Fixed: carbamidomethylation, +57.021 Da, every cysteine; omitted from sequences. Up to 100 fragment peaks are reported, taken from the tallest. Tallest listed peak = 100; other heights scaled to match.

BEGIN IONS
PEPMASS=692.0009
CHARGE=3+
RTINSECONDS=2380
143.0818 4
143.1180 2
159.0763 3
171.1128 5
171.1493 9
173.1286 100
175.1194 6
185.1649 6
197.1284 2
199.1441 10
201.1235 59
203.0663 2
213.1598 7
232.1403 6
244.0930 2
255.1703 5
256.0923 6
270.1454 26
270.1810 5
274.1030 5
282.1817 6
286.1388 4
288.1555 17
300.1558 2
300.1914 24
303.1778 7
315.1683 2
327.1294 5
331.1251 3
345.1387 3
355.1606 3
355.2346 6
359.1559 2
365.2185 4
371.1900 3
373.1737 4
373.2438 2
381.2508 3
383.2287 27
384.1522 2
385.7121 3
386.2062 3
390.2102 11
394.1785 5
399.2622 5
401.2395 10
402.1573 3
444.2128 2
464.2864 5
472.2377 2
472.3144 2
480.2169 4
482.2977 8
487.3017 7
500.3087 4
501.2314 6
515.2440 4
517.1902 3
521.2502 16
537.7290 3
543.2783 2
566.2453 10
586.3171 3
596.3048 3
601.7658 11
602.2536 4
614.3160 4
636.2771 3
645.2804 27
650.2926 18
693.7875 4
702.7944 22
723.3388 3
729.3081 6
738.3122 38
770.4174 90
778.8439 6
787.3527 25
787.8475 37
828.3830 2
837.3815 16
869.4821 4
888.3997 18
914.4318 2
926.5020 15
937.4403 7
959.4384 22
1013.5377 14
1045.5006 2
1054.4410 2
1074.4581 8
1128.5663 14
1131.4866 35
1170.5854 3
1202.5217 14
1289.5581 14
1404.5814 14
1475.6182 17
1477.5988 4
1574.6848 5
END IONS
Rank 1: TVSLVVADSAGDATHEMSAGR
P(correct): 99%
Next best: n/a
Modified residues: none
Formula: C84H140N26O33S
Theoretical neutral mass: 2072.9797 Da
Mass error: +0.6 ppm
Bonds covered: 19 of 20
Protein: Malto-oligosyltrehalose trehalohydrolase (treZ, Q0RNX1)
Taxon: Frankia alni
Peak assignments:
mz,ion
175.1194,y1+
232.1403,y2+
303.1778,y3+
390.2102,y4+
521.2502,y5+
650.2926,y6+
787.3527,y7+
394.1785,y7++
888.3997,y8+
959.4384,y9+
480.2169,y9++
1074.4581,y10+
1131.4866,y11+
566.2453,y11++
1202.5217,y12+
601.7658,y12++
1289.5581,y13+
645.2804,y13++
1404.5814,y14+
702.7944,y14++
1475.6182,y15+
738.3122,y15++
1574.6848,y16+
787.8475,y16++
837.3815,y17++
937.4403,y19++
201.1235,b2+
288.1555,b3+
401.2395,b4+
500.3087,b5+
636.2771,y13-H2O++
693.7875,y14-H2O++
729.3081,y15-H2O++
778.8439,y16-H2O++
828.3830,y17-H2O++
270.1454,b3-H2O+
383.2287,b4-H2O+
482.2977,b5-H2O+
173.1286,a2+
373.2438,a4+
472.3144,a5+
143.1180,int(VA-CO)
159.0763,int(SA)
171.1128,int(VA)
171.1493,int(VV-CO)
185.1649,int(LV-CO)
199.1441,int(VV)
203.0663,int(DS)
213.1598,int(LV)
244.0930,int(AGD)
256.0923,int(ADS-H2O)
270.1810,int(VVA)
274.1030,int(ADS)
282.1817,int(VSL-H2O)
286.1388,int(VAD)
300.1914,int(VSL)
331.1251,int(DSAG)
345.1387,int(ADSA)
373.1737,int(VADS)
399.2622,int(VSLV)
Probably mixed in: AALDSGVPADAIAGR, 2+, precursor 692.36. Ions: b2+ 143.0818, b4+ 371.1900, y5+ 487.3017, b6+ 515.2440, b7+ 614.3160, y8+ 770.4174, y9+ 869.4821, y10+ 926.5020, y11+ 1013.5377, y12+ 1128.5663

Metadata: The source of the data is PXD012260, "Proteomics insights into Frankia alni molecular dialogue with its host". The sample material stems from Frankia alni ACN14a. Conditions of this sample: strain: ACN14a. The digest was prepared with trypsin. Mass spectrometer: Q Exactive.